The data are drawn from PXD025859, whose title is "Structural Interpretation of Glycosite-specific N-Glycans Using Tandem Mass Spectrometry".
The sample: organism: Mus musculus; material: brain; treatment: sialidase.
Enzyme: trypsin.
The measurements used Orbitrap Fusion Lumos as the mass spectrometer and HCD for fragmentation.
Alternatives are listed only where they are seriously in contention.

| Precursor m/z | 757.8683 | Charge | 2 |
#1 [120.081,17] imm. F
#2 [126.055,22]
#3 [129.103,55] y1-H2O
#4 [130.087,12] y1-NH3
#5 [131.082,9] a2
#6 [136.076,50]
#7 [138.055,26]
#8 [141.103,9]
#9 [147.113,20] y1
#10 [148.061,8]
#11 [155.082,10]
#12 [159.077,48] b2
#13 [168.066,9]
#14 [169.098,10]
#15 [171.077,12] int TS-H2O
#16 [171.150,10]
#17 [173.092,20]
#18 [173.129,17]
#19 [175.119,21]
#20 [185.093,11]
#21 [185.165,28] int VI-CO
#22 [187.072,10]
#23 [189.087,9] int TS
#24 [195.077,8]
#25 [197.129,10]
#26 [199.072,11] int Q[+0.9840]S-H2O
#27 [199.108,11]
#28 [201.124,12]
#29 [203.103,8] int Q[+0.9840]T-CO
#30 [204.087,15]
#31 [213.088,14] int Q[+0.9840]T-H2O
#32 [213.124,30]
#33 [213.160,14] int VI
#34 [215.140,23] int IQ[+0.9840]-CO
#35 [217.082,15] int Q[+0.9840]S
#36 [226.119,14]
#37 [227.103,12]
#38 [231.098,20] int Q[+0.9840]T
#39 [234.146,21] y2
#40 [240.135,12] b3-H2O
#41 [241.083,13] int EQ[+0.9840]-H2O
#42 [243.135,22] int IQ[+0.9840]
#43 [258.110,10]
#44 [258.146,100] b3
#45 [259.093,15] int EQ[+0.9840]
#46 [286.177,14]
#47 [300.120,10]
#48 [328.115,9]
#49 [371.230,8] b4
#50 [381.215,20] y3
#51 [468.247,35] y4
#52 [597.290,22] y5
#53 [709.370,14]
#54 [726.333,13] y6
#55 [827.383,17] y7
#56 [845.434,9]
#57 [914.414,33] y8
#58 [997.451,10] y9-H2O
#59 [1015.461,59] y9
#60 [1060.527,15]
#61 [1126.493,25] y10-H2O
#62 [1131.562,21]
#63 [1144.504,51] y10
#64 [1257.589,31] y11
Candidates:
#1 TGVIQ[+0.9840]TSTEQ[+0.9840]SFSK	99%
PTMs: deamidation on Q5 and deamidation on Q10 | Molecular formula: C64H103N15O27 | Precursor mass error: +4.8 ppm | Intensity explained: 65% | Bond coverage: 12 of 13 | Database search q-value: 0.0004 | Protein match: Microtubule-associated protein 2 (Map2, P20357) | Protein positions: 466-479 | Neutral mass: 1513.722 Da | Order not shown by the fragments: T1-G2